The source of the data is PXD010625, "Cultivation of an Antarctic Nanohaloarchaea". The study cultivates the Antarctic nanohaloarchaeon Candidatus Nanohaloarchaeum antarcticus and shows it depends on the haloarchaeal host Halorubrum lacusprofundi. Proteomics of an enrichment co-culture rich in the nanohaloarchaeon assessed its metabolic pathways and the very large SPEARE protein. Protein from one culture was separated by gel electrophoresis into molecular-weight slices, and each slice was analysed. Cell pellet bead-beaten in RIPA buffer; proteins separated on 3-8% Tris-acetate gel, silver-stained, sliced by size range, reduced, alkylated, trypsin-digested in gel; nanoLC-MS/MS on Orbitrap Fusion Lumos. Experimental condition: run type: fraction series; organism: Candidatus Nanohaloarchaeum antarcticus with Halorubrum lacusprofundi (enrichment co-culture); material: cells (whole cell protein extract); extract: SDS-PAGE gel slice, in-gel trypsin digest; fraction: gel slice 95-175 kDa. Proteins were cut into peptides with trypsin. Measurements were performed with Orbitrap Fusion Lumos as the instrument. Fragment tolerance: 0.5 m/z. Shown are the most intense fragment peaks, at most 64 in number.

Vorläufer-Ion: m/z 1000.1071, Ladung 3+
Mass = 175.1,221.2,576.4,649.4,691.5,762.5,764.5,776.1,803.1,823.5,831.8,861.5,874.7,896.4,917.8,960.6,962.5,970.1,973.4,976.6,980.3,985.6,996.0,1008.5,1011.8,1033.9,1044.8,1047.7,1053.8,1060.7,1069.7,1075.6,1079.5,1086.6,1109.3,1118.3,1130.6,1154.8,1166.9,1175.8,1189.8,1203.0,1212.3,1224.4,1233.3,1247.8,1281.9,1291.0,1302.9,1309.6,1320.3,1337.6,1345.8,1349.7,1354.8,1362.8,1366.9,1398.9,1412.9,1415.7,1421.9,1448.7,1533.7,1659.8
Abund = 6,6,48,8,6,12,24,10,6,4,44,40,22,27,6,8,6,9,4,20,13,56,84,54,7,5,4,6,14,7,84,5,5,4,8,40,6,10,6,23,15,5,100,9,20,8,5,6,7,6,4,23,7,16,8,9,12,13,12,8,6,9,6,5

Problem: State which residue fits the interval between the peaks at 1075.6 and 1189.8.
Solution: The match is asparagine (N): gap 114.2, residue mass 114.0.

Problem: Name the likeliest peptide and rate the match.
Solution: TFERDDEDAEEGRVC[+57.0215]NVDVADASGSVR, very strong

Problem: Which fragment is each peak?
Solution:
1212.3,b21 2+
996.0,y19 2+
1069.7,b18 2+
1008.5,b8
576.4,y6
831.8,y16 2+
1118.3,y21 2+
861.5,y9
896.4,y17 2+ or b15-H2O 2+
764.5,b6
1337.6,b11
1175.8,y22 2+
1233.3,y23 2+
976.6,y10
1349.7,y13
1189.8,y12
1053.8,y20 2+
762.5,y8
1366.9,y25-H2O 2+
1412.9,b26 2+
1154.8,b20 2+
776.1,b13 2+
1448.7,y14
1247.8,b22 2+
649.4,b5
960.6,y18 2+
1109.3,y21-H2O 2+
1060.7,b18-H2O 2+
1533.7,b13-NH3
962.5,b16 2+
917.8,y25 3+
175.1,y1
221.2,a2
691.5,y7
803.1,y15 2+
1309.6,a11
1079.5,b9
1203.0,b21-H2O 2+
1075.6,y11
1044.8,y20-H2O 2+

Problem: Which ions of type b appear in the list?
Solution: b5, b6, b8, b9, b11, b13, b16, b18, b20, b21, b22 and b26.

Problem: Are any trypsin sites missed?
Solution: Count: 2. Location: after R4 and R13.

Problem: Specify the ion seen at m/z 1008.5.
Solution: m/z 1008.5 = b8; the first 8 residues (TFERDDED), charge 1+.

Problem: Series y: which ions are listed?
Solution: y1, y6, y7, y8, y9, y10, y11, y12, y13, y14, y15, y16, y18, y19, y20, y21, y22, y23 and y25.